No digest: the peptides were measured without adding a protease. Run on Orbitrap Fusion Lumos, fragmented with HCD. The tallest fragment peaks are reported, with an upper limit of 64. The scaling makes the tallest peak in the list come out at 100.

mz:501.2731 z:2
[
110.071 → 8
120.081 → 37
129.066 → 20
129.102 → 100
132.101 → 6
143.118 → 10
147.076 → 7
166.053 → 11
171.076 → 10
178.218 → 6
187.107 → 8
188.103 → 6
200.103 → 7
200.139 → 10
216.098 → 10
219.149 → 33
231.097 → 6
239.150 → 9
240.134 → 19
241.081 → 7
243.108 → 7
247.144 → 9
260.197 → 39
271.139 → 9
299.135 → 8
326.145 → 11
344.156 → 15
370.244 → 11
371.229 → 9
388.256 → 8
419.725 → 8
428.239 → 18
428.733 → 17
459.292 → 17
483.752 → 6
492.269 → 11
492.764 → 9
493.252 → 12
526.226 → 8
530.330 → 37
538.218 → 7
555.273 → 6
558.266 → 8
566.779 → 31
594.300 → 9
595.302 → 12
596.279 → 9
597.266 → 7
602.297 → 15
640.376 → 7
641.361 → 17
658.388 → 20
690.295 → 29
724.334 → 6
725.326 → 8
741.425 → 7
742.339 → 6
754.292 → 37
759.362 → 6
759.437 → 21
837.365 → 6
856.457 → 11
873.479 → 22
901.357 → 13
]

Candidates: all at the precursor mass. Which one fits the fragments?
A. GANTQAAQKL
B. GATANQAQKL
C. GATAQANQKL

Pick A, GANTQAAQKL.

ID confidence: high
Interpreted peaks:
129.066,b2
132.101,y1
243.108,b3
260.197,y2
271.139,internal-QAA
326.145,b4-18
344.156,b4
370.244,y3-18
371.229,y3-17
388.256,y3
428.239,y8-18^2
428.733,y8-17^2
459.292,y4
492.269,parent-18^2
492.764,parent-17^2
526.226,b6-17
530.330,y5
596.279,b7-18
597.266,b7-17
641.361,y6-17
658.388,y6
724.334,b8-18
725.326,b8-17
741.425,y7-18
759.437,y7
856.457,y8-17
873.479,y8